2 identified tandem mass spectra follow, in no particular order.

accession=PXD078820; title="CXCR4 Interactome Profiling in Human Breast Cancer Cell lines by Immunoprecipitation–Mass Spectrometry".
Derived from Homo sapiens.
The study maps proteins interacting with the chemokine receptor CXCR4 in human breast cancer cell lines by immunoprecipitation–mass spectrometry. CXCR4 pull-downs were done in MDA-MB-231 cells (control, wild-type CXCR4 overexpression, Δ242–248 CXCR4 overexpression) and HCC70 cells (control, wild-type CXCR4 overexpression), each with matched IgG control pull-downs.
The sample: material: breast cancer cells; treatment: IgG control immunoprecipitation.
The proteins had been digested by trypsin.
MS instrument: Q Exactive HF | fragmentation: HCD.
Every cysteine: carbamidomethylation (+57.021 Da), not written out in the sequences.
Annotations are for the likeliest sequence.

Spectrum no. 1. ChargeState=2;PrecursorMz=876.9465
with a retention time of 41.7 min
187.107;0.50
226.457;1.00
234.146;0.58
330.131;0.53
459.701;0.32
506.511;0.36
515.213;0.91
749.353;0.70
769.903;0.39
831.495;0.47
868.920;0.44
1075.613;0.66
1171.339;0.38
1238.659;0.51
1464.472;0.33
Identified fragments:
234.146	y2
831.495	y7
1075.613	y9
769.903	y13++
330.131	b3
515.213	b5
187.107	a2
Peptide matches: {"DVDNAYMIKVELQSK": "90%"}

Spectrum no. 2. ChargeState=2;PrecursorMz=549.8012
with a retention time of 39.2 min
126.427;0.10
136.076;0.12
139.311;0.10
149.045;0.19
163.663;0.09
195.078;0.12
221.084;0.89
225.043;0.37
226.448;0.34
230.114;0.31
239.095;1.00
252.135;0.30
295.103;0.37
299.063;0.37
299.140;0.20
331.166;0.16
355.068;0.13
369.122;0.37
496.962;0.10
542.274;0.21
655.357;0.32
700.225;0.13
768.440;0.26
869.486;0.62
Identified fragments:
542.274	y4
655.357	y5
768.440	y6
869.486	y7
230.114	b2
331.166	b3
136.076	imm Y
Peptide matches: {"TQTILFYGR": "99%"}